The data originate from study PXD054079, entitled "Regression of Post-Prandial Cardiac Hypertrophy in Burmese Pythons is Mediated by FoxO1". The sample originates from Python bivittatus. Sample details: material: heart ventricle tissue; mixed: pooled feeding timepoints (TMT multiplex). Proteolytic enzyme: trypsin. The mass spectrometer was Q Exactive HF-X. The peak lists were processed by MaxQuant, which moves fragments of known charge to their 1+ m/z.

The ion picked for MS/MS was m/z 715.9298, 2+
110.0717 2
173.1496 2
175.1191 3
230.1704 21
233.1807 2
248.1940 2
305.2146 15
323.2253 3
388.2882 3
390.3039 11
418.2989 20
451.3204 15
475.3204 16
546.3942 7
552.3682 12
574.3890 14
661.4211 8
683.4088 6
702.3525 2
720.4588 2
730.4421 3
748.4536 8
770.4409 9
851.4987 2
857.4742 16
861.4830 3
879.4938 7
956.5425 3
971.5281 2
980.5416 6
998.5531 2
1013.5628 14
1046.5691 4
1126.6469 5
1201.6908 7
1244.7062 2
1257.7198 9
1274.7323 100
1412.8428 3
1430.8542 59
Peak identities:
| m/z | ion |
|---|---|
| 451.3204 | y1 +K(tmtpro) |
| 552.3682 | y2 +T |
| 683.4088 | y3 +M |
| 770.4409 | y4 +S |
| 857.4742 | y5 +S |
| 956.5425 | y6 +V |
| 1013.5628 | y7 +G |
| 418.2989 | b1 +(tmtpro)-L |
| 475.3204 | b2 +G |
| 574.3890 | b3 +V |
| 661.4211 | b4 +S |
| 748.4536 | b5 +S |
| 879.4938 | b6 +M |
| 980.5416 | b7 +T |
| 730.4421 | b5-H2O |
| 861.4830 | b6-H2O |
| 390.3039 | a1 |
| 546.3942 | a3 |
| 720.4588 | a5 |
| 851.4987 | a6 |
| 1430.8542 | prec |
| 305.2146 | intact tag |
Best hit: (tmtpro)-LGVSSMTK(tmtpro)
Confidence: 99%
Other possibilities: nothing close
Mods: a TMTpro tag on the N-terminus and a TMTpro tag on K8
Molecular formula: C50[13C]14H113N11[15N]4O18S
Calculated mass: 1429.8460 Da
Precursor mass error: -0.7 ppm
Intensity explained: 60%
Cleavages seen: 7 of 7
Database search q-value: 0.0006
Taxon: Python bivittatus
Order not shown by the fragments: none